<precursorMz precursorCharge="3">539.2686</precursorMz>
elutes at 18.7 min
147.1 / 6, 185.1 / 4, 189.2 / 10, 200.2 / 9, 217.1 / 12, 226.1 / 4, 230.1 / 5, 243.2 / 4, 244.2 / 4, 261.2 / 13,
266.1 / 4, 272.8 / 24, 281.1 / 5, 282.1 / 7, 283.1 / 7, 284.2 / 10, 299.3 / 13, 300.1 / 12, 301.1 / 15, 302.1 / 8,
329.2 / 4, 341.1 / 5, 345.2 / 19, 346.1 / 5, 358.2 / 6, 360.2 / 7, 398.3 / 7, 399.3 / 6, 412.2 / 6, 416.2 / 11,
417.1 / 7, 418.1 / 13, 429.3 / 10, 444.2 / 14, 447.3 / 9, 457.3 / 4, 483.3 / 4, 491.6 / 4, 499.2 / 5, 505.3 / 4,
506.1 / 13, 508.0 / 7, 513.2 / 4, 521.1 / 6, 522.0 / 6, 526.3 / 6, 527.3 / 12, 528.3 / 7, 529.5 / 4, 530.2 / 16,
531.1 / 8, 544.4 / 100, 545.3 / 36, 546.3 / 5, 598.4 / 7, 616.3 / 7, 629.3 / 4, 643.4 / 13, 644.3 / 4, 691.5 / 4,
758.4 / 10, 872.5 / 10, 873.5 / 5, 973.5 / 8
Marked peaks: y5 544.4; y5²⁺ 272.8; b3 345.2; b4 444.2; y2 261.2; y6 643.4; b2 217.1; y8 872.5; y7 758.4; a2 189.2; y4-H2O 429.3; y4 447.3; b9 973.5; y3 360.2; b6-H2O 598.4; b6 616.3; y1 147.1; y5-H2O 526.3; y8+i 873.5; y2-NH3 244.2; y6+i 644.3; y2-H2O 243.2
Possible peptides: {"SEQVTAQNDVPSVNK": "near certain"}
PTMs: none; Formula: C66H110N20O27; Calculated mass: 1614.7849 Da; Backbone bonds with an ion: 12 of 14; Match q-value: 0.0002; Residues whose order the peaks leave open: S1-E2, T5-A6

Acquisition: The sample: organism: Ruminiclostridium cellulolyticum + Desulfovibrio vulgaris + Methanospirillum hungatei + Methanosaeta concilii; strain: H10 + Hildenborough + JF-1 + GP6; material: cells (quad-culture cell pellet); medium: modified VM medium with 10 g/L cellulose. Protease for the digest: trypsin. The mass spectrometer used was LTQ Orbitrap Elite, with HCD as the fragmentation method. Fragment m/z values are accurate only to about 0.5.